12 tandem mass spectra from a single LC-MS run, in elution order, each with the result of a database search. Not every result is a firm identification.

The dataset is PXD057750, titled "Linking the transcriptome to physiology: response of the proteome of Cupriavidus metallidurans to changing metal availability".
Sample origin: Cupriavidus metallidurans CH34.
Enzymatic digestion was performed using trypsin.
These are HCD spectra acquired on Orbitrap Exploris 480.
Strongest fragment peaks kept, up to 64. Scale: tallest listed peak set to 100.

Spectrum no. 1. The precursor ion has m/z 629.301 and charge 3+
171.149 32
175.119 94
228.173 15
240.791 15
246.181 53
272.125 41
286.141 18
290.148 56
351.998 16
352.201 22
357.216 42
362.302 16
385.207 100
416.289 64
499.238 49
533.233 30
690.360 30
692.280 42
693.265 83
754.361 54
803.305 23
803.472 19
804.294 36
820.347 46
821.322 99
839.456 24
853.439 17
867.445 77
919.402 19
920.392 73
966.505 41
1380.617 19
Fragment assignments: 175.119 [y(1) +R], 290.148 [y(2) +D], 533.233 [y(4) +QN(+0.98)], 693.265 [y(5) +C(+57.02)], 821.322 [y(6) +Q], 920.392 [y(7) +V], 352.201 [b(3) +ITH], 499.238 [b(4) +M(+15.99)], 754.361 [b(7) +PTG], 867.445 [b(8) +I], 966.505 [b(9) +V], 803.305 [y(6)-H2O], 804.294 [y(6)-NH3], 690.360 [b(7)-CH4SO]
Matches:
  ITHM(+15.99)PTGIVVQC(+57.02)QN(+0.98)DR, secure
Chemical formula: C77H128N24O27S2; Order taken from the database: I1-H3, P5-G7, Q13-N14

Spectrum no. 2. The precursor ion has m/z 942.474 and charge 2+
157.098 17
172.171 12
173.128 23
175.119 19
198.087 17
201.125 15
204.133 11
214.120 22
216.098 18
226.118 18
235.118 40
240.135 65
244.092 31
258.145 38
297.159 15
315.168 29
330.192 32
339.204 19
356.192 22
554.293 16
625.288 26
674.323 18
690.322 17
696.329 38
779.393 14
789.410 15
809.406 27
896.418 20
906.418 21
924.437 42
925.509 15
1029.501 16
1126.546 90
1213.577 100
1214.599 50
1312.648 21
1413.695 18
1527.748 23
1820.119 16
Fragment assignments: 625.288 [y(5)], 696.329 [y(6) +A], 809.406 [y(7) +I], 1029.501 [y(9) +GY], 1126.546 [y(10) +P], 1213.577 [y(11) +S], 1312.648 [y(12) +V], 1413.695 [y(13) +T], 1527.748 [y(14) +N], 157.098 [b(2) +GV], 258.145 [b(3) +T], 240.135 [b(3)-H2O], 339.204 [b(4)-H2O], 554.293 [b(6)-H2O], 173.128 [internal VT-CO], 198.087 [internal NT-H2O], 201.125 [internal VT], 214.120 [internal VN], 216.098 [internal NT], 297.159 [internal TVN-H2O], 315.168 [internal TVN]
Matches:
  GVTVNTVSPGYIATDM(+31.99)VK, probable
Chemical formula: C81H134N20O29S; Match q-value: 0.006; Order taken from the database: G1-V2, G10-Y11, T14-K18

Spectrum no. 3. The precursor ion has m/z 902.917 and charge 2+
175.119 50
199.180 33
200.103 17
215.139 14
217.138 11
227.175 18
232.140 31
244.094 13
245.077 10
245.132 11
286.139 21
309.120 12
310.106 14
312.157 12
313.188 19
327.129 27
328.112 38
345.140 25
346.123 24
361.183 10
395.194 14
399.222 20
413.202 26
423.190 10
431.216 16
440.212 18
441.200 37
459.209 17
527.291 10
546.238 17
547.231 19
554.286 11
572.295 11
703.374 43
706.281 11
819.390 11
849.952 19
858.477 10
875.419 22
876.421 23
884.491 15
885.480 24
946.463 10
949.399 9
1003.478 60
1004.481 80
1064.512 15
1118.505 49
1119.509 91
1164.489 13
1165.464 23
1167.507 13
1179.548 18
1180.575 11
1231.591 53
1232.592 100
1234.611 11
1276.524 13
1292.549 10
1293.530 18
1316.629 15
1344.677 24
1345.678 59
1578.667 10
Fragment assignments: 175.119 [y(1) +R], 547.231 [y(4) +PC(+57.02)N(+0.98)], 949.399 [y(7) +ELC(+57.02)], 1165.464 [y(9) +TD], 1293.530 [y(10) +Q], 1578.667 [y(13) +DGL], 227.175 [b(2) +IL], 399.222 [b(4) +DG], 199.180 [a(2)]
Matches:
  ILDGLQTDELC(+57.02)PC(+57.02)N(+0.98)R, favoured

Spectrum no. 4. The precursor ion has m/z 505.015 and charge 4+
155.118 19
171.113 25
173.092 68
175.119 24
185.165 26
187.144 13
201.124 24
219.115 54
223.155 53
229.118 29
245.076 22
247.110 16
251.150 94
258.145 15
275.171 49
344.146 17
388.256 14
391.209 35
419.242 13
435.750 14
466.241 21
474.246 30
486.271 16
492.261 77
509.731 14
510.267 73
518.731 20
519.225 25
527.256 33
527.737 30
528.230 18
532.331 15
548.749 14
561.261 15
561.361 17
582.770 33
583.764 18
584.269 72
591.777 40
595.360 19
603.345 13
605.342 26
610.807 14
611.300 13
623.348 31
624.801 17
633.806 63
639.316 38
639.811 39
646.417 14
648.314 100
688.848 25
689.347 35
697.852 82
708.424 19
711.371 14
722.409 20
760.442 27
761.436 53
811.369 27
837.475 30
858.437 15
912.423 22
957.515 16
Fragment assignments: 275.171 [y(3) +GAK], 388.256 [y(4) +I], 603.345 [y(7) +GGT], 591.777 [y(13)++], 648.314 [y(14)++ +I], 697.852 [y(15)++ +V], 251.150 [b(2) +HL], 510.267 [b(5) +GTT], 623.348 [b(6) +I], 722.409 [b(7) +V], 201.124 [y(2)-NH3], 258.145 [y(3)-NH3], 582.770 [y(13)-H2O++], 639.316 [y(14)-H2O++], 639.811 [y(14)-NH3++], 688.848 [y(15)-H2O++], 689.347 [y(15)-NH3++], 391.209 [b(4)-H2O], 492.261 [b(5)-H2O], 605.342 [b(6)-H2O], 223.155 [a(2)], 171.113 [internal LG]
Matches:
  HLGTTIVIENLGGAGGTIGAK and a calcium ion in place of two protons (+37.947 Da), position not fixed by the fragments, uncertain

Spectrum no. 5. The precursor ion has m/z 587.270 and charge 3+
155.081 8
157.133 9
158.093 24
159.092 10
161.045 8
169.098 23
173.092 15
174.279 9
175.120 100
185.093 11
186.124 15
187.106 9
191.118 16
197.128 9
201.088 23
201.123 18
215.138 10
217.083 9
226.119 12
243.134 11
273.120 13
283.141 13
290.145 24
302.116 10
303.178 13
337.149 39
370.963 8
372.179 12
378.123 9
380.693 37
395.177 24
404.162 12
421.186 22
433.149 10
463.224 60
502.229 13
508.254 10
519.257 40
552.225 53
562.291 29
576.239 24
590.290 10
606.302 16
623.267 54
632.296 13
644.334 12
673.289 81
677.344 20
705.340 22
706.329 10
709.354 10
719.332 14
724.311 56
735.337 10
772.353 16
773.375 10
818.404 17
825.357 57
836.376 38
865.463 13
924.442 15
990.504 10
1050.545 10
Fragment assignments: 175.120 [y(1) +R], 290.145 [y(2) +D], 421.186 [y(3) +M], 552.225 [y(4) +M], 623.267 [y(5) +A], 724.311 [y(6) +T], 825.357 [y(7) +T], 924.442 [y(8) +V], 519.257 [b(4)], 705.340 [b(5) +W], 836.376 [b(6) +M], 158.093 [y(1)-NH3], 273.120 [y(2)-NH3], 404.162 [y(3)-NH3], 502.229 [b(4)-NH3], 677.344 [a(5)], 155.081 [internal TA-H2O], 173.092 [internal TA], 201.123 [internal VT], 302.116 [internal DW], 159.092 [imm. W]
Matches:
  (+57.02)-AFKDWMVTTAMMDR, uncertain
  AFK(+57.02)DWMVTTAMMDR, outside chance

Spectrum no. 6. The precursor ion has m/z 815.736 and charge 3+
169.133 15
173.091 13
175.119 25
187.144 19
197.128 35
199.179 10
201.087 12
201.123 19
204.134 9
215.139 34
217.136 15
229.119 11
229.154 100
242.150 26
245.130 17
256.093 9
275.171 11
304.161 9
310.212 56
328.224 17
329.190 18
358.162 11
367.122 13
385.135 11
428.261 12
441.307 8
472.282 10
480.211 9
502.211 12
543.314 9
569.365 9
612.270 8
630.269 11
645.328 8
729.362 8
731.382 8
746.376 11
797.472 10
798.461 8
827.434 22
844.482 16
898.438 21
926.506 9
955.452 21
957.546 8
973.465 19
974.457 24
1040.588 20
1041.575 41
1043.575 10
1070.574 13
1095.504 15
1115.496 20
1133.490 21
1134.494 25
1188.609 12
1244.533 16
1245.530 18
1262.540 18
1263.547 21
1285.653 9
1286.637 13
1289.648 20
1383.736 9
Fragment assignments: nothing assigned
Matches: not identified

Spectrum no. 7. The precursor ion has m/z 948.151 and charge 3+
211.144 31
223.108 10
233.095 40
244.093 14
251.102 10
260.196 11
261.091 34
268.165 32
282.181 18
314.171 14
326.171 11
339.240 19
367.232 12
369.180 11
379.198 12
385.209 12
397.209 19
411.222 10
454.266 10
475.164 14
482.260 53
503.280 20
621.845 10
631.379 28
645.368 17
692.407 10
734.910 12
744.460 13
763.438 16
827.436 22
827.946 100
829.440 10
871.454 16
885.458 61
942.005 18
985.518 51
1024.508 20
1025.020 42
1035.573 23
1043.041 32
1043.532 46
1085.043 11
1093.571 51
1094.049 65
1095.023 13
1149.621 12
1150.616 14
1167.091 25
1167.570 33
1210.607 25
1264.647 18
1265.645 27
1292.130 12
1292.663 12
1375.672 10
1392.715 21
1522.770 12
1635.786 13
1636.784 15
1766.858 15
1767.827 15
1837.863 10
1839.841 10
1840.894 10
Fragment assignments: 260.196 [y(2) +LK], 503.280 [y(4) +DQ], 631.379 [y(5) +K], 744.460 [y(6) +I], 1035.573 [y(8) +YQ], 1149.621 [y(9) +N], 1264.647 [y(10) +N(+0.98)], 1392.715 [y(12) +GA], 1635.786 [y(14) +NE], 1766.858 [y(15) +M], 1837.863 [y(16) +A], 1024.508 [y(18)++ +PI], 314.171 [b(3) +LAE], 411.222 [b(4) +P], 1292.130 [b(24)++], 1375.672 [y(12)-NH3], 1150.616 [y(9) iso1], 1265.645 [y(10) iso1], 1636.784 [y(14) iso1]
Matches:
  LAEPLGVDPIAMNEGAN(+0.98)NYQIKDQLK, uncertain
  LAEPLGVDPIAMNEGANN(+0.98)YQIKDQLK, uncertain

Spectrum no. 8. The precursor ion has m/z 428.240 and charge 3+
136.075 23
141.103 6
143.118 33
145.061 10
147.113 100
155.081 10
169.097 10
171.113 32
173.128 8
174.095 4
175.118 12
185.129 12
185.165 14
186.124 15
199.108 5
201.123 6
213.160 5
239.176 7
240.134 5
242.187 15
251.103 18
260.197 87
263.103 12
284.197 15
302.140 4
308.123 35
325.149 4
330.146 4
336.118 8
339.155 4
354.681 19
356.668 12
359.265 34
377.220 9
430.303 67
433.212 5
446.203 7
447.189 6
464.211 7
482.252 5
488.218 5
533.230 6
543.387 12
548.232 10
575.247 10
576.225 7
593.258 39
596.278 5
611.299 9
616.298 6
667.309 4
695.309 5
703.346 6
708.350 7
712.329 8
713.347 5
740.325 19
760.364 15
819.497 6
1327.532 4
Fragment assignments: 147.113 [y(1) +K], 260.197 [y(2) +L], 359.265 [y(3) +V], 430.303 [y(4) +A], 543.387 [y(5) +L], 819.497 [y(7) +EF], 336.118 [b(2) +(+57.02)-DY], 464.211 [b(3) +K], 593.258 [b(4) +E], 740.325 [b(5) +F], 242.187 [y(2)-H2O], 446.203 [b(3)-H2O], 447.189 [b(3)-NH3], 575.247 [b(4)-H2O], 576.225 [b(4)-NH3], 145.061 [a(1)], 308.123 [a(2)], 712.329 [a(5)], 143.118 [internal AV-CO], 171.113 [internal AV], 185.129 [internal LA], 185.165 [internal VL-CO], 213.160 [internal VL], 284.197 [internal LAV], 136.075 [imm. Y]
Matches:
  (+57.02)-DYKEFLAVLK, favoured
  DYK(+57.02)EFLAVLK, outside chance

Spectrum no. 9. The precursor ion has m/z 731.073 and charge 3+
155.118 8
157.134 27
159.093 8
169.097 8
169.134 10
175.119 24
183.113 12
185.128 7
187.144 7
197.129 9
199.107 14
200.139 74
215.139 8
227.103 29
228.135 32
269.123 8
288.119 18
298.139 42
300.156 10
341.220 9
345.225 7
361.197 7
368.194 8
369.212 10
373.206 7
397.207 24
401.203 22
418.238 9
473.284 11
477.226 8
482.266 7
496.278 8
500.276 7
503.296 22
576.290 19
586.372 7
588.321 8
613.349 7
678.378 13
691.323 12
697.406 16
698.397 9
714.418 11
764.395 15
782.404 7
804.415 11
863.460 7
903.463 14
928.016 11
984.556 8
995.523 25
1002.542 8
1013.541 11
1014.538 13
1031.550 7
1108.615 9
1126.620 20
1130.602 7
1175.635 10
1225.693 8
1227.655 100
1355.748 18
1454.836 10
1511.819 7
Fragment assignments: 175.119 [y(1) +R], 345.225 [y(3) +AV], 473.284 [y(4) +Q], 586.372 [y(5) +L], 1013.541 [y(9)], 1126.620 [y(10) +L], 1225.693 [y(11) +V], 613.349 [y(11)++], 1511.819 [y(15)], 185.128 [b(2) +AL], 482.266 [b(5) +PEA], 697.406 [y(6)-NH3], 995.523 [y(9)-H2O], 1108.615 [y(10)-H2O], 157.134 [a(2)], 228.135 [internal VGA], 298.139 [internal PEA], 300.156 [internal EAV], 397.207 [internal PEAV], 496.278 [internal PEAVV], 1014.538 [y(9) iso1]
Matches:
  ALPEAVVGAGTVLT(-18.01)TDQLQAVR, outside chance
  ALPEAVVGAGTVLTT(-18.01)DQLQAVR, outside chance
  ALPEAVVGAGTVLTTD(-18.01)QLQAVR, outside chance

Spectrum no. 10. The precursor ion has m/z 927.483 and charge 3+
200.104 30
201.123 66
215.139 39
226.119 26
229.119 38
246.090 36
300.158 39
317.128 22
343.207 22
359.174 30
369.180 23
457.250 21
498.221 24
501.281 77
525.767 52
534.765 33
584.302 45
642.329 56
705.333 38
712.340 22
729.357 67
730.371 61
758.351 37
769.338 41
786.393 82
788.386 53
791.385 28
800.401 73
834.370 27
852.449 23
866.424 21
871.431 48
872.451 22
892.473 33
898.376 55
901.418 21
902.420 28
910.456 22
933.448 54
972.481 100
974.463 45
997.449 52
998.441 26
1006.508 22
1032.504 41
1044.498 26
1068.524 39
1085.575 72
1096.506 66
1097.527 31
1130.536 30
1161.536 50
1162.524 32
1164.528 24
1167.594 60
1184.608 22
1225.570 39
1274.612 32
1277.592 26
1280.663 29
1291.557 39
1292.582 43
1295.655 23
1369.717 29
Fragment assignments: 343.207 [y(3) +PAR], 457.250 [y(4) +N], 642.329 [y(6) +GQ], 729.357 [y(7) +S], 800.401 [y(8) +A], 871.431 [y(9) +A], 972.481 [y(10) +T], 1085.575 [y(11) +L], 1369.717 [y(14) +GQV], 1184.608 [y(23)++], 852.449 [b(8)], 1068.524 [b(10) +SE], 534.765 [b(10)++], 1167.594 [b(11) +V], 584.302 [b(11)++], 1280.663 [b(12) +I], 712.340 [y(7)-NH3], 1295.655 [y(13)-NH3], 525.767 [b(10)-H2O++], 317.128 [internal MGQ]
Matches:
  AGVK(+57.02)PDQVSEVIMGQVLTAASGQNPAR, favoured

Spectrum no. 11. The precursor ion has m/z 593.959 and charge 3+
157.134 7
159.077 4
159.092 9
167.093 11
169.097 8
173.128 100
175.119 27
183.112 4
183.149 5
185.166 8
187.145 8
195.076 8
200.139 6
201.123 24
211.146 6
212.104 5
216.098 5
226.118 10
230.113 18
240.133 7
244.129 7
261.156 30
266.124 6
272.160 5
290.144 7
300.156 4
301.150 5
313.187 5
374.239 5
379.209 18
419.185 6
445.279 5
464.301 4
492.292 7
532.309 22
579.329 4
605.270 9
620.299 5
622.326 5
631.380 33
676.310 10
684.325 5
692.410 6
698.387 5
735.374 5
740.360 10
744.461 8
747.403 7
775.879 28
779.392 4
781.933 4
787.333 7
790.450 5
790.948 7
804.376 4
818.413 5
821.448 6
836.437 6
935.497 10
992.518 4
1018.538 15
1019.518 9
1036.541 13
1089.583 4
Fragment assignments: 175.119 [y(1) +R], 290.144 [y(2) +D], 419.185 [y(3) +E], 605.270 [y(4) +W], 676.310 [y(5) +A], 804.376 [y(6) +Q], 740.360 [y(12)++], 775.879 [y(13)++ +A], 230.113 [b(2) +TQ], 301.150 [b(3) +A], 787.333 [y(6)-NH3], 212.104 [b(2)-H2O], 313.187 [internal QAL], 159.092 [imm. W]
Matches:
  TQALQALIDQAWEDR with a sodium ion in place of a proton (+21.982 Da); the site is not settled, probable

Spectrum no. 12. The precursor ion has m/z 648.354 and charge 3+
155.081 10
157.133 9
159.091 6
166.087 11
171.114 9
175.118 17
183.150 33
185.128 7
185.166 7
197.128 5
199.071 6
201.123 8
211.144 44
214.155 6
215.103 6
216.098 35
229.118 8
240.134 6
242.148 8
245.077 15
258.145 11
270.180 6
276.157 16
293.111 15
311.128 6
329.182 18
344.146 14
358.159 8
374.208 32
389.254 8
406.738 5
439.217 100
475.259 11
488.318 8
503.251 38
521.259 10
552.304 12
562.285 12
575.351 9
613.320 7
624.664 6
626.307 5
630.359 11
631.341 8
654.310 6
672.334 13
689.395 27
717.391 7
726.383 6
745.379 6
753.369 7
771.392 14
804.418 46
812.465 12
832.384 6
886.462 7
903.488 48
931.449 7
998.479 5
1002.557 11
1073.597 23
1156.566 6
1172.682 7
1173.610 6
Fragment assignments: 175.118 [y(1) +R], 389.254 [y(3) +IT], 488.318 [y(4) +V], 575.351 [y(5) +S], 689.395 [y(6) +N], 804.418 [y(7) +N(+0.98)], 903.488 [y(8) +V], 1002.557 [y(9) +V], 1073.597 [y(10) +A], 216.098 [b(2) +SQ], 329.182 [b(3) +L], 771.392 [b(7)], 886.462 [y(8)-NH3], 199.071 [b(2)-NH3], 654.310 [b(6)-H2O], 753.369 [b(7)-H2O], 270.180 [internal VVA], 344.146 [internal VDE]
Matches:
  SQLVDEVVAVVN(+0.98)NSVITR, secure
Chemical formula: C83H143N23O30; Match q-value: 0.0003; Order taken from the database: S1-Q2, V4-V7, I16-T17